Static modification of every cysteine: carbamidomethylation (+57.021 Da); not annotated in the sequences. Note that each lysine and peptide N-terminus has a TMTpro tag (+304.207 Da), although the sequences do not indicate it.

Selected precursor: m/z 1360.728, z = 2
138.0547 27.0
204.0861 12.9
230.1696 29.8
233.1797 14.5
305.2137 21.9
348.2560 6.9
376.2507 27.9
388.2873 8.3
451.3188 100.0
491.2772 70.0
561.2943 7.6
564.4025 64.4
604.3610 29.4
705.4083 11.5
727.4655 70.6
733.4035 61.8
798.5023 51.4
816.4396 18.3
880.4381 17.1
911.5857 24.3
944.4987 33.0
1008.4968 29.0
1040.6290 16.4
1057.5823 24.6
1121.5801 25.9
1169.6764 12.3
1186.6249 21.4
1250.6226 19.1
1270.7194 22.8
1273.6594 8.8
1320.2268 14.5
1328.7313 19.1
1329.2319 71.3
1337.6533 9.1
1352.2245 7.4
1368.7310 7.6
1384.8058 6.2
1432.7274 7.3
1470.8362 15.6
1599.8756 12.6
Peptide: ADLEM[Oxidation]QIESLTEELAYLK
Posterior probability: 99%
Chemical formula: C108[13C]14H200N22[15N]4O40S; Theoretical neutral mass: 2719.4487 Da; Share of listed intensity explained: 81%; Precursor neutral mass: 2719.441 Da
What each peak is: 451.32 y1 +K, 564.40 y2 +L, 727.47 y3 +Y, 798.50 y4 +A, 911.59 y5 +L, 1040.63 y6 +E, 1169.68 y7 +E, 1270.72 y8 +T, 1470.84 y10 +SL, 1599.88 y11 +E, 376.25 b1 +A, 491.28 b2 +D, 604.36 b3 +L, 733.40 b4 +E, 880.44 b5 +M[Oxidation], 1008.50 b6 +Q, 1121.58 b7 +I, 1250.62 b8 +E, 1337.65 b9 +S, 816.44 b5-CH4SO, 944.50 b6-CH4SO, 1057.58 b7-CH4SO, 1186.62 b8-CH4SO, 1273.66 b9-CH4SO, 1432.73 b10-H2O, 348.26 a1, 705.41 a4, 1328.73 parent-CH4SO²⁺, 1352.22 parent-NH3²⁺, 305.21 whole tag

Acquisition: Organism(s): Homo sapiens. Digestion was done with trypsin. Fragment spectra were generated by HCD and measured on Orbitrap Exploris 480.